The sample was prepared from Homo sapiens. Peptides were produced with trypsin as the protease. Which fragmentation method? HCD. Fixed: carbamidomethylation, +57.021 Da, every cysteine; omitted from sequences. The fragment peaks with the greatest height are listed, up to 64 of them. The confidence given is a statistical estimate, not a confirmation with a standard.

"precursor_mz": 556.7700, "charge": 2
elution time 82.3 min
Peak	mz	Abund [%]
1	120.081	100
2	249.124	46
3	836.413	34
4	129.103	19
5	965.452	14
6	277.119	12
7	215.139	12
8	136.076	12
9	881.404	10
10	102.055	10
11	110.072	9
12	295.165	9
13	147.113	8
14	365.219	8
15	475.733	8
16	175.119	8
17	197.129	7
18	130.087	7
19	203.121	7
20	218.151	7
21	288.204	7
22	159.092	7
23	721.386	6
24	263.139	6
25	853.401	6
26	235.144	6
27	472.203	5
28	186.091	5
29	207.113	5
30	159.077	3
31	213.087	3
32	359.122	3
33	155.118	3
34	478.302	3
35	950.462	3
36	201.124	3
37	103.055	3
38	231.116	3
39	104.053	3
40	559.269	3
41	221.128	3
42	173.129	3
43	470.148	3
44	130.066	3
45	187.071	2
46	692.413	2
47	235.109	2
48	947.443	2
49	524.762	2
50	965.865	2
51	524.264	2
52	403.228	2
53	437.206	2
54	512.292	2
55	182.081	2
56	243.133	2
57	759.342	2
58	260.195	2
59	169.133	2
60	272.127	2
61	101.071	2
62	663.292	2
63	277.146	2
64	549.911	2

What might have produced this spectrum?
FEN[Deamidated]NELFAK (0.98)

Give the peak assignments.
y1 +K = 147.113; y2 +A = 218.151; y3 +F = 365.219; y4 +L = 478.302; y6 +NE = 721.386; y7 +N[Deamidated] = 836.413; y8 +E = 965.452; b2 +FE = 277.119; y1-H2O = 129.103; y1-NH3 = 130.087; y2-NH3 = 201.124; y8-H2O = 947.443; a2 = 249.124; int(EL-CO) = 215.139; int(EL) = 243.133; int(EN[Deamidated]N) = 359.122; int(N[Deamidated]NEL) = 472.203; immonium E = 102.055; immonium F = 120.081

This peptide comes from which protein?
Protein diaphanous homolog 1 (DIAPH1, O60610), residues 806 to 814.